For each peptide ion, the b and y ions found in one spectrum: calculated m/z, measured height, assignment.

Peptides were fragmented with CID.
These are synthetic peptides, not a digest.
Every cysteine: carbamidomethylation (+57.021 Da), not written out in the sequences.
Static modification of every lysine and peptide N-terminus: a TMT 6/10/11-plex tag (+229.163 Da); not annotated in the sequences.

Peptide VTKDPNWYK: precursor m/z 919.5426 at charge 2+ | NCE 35
1. 329.239 | 20 <b1>
2. 376.276 | 60 <y1>
3. 451.789 | 20 <b4^2>
4. 539.339 | 60 <y2>
5. 650.377 | 20 <b7^2>
6. 704.903 | 10 <y7^2>
7. 725.418 | 50 <y3>
8. 731.908 | 20 <b8^2>
9. 755.427 | 60 <y8^2>
10. 787.544 | 50 <b3>
11. 839.461 | 20 <y4>
12. 902.571 | 1000 <b4>
13. 936.514 | 870 <y5>
14. 1051.541 | 30 <y6>
15. 1113.667 | 30 <b6>
16. 1299.746 | 30 <b7>
17. 1408.799 | 10 <y7>
18. 1462.809 | 40 <b8>
19. 1509.847 | 40 <y8>

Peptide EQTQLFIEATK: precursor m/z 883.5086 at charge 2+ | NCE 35
1. 359.213 | 280 <b1>
2. 376.276 | 370 <y1>
3. 469.281 | 30 <y6^2>
4. 477.323 | 420 <y2>
5. 487.271 | 350 <b2>
6. 548.361 | 980 <y3>
7. 588.319 | 320 <b3>
8. 640.377 | 10 <y9^2>
9. 677.403 | 790 <y4>
10. 716.378 | 800 <b4>
11. 790.487 | 810 <y5>
12. 829.462 | 1000 <b5>
13. 937.556 | 990 <y6>
14. 976.530 | 950 <b6>
15. 1050.640 | 530 <y7>
16. 1089.614 | 650 <b7>
17. 1178.698 | 340 <y8>
18. 1218.657 | 710 <b8>
19. 1279.746 | 300 <y9>
20. 1289.694 | 250 <b9>
21. 1390.742 | 300 <b10>
22. 1407.804 | 250 <y10>

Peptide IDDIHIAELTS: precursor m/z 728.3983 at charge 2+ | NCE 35
1. 412.229 | 130 <b5^2>
2. 458.281 | 10 <b2>
3. 468.771 | 130 <b6^2>
4. 504.290 | 160 <b7^2>
5. 520.261 | 20 <y5>
6. 568.811 | 1000 <b8^2>
7. 573.308 | 160 <b3>
8. 625.353 | 680 <b9^2>
9. 675.877 | 320 <b10^2>
10. 686.392 | 50 <b4>
11. 770.404 | 10 <y7>
12. 823.451 | 80 <b5>
13. 883.488 | 60 <y8>
14. 936.535 | 120 <b6>
15. 1007.572 | 50 <b7>
16. 1136.615 | 20 <b8>